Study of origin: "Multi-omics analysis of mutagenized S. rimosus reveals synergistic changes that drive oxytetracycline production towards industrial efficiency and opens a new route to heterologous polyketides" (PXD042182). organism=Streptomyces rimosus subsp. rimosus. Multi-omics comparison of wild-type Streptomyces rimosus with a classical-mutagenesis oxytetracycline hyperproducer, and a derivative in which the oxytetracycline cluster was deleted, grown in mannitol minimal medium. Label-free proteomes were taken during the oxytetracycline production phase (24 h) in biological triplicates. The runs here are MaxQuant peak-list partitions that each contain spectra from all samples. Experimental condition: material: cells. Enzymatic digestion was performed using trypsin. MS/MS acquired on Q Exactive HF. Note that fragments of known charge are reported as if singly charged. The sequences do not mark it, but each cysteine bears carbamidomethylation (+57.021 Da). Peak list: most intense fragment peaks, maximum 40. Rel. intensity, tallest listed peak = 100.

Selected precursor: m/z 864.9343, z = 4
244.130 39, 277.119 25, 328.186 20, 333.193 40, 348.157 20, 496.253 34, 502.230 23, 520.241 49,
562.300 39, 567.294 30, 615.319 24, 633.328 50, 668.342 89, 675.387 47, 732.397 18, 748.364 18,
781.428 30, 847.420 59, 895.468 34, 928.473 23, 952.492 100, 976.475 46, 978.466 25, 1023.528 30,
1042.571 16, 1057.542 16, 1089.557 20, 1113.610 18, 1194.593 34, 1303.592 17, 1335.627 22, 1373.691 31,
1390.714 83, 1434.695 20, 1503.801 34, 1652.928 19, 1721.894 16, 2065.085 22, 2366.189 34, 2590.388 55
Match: TAAFEIVDMLDDAPDIHVLPVGNAGNITAYWK (0.99)
Modified residues: none; Chemical formula: C157H238N38O48S; Calculated monoisotopic mass: 3455.7071 Da; Bond coverage: 19 of 31; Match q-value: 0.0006; Order not fixed by the main ion series: T1-A3, F4-E5, D11-A13, P14-V18, P20-V21, G22-N23, W31-K32
Annotation: y2 = 333.193, y3 = 496.253, y4 = 567.294, y5 = 668.342, y6 = 781.428, y7 = 895.468, y8 = 952.492, y9 = 1023.528, y11 = 1194.593, y13 = 1390.714, y14 = 1503.801, y19 = 2065.085, y22 = 2366.189, b3 = 244.130, b5 = 520.241, b6 = 633.328, b7 = 732.397, b8 = 847.420, b9 = 978.466, y13-NH3 = 1373.691, b5-H2O = 502.230, b6-H2O = 615.319, b12-H2O = 1303.592, FE internal = 277.119, IVD internal = 328.186, AFE internal = 348.157, PDIHV internal = 562.300, PDIHVL internal = 675.387